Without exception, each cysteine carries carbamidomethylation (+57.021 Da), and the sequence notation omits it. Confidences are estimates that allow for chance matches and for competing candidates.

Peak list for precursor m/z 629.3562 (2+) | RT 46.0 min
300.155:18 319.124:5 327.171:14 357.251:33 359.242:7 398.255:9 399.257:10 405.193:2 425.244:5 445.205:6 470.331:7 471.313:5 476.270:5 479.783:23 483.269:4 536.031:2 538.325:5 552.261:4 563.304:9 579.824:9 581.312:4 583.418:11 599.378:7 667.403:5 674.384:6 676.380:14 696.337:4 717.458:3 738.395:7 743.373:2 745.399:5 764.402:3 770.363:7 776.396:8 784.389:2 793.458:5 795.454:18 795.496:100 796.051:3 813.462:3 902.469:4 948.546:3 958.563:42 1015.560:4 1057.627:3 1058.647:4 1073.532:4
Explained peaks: y(3) +PLK at 357.251, y(4) +L at 470.331, y(5) +L at 583.418, y(7) +PD at 795.496, y(7)++ at 398.255, y(8) +Y at 958.563, y(8)++ at 479.783, y(9) +V at 1057.627, b(3) +EAV at 300.155, b(4)-H2O at 445.205
Best match: EAVYPDLLPLK
Confidence in the match: 99%
Mods: none | Theoretical neutral mass: 1256.7016 Da | From protein: Delta 3,5-delta2,4-dienoyl-CoA isomerase (CCNA_00358, A0A0H3C541) | Protein positions: 273-283 | Observed mass: 1256.698 Da | Order not shown by the fragments: E1-A2, P5-D6, P9-K11

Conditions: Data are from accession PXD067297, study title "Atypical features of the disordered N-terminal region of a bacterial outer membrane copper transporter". Material from Caulobacter vibrioides NA1000 was analysed. The sample: strain: NA1000; medium: PYE. Digest: trypsin. Mass spectrometer used: timsTOF Pro.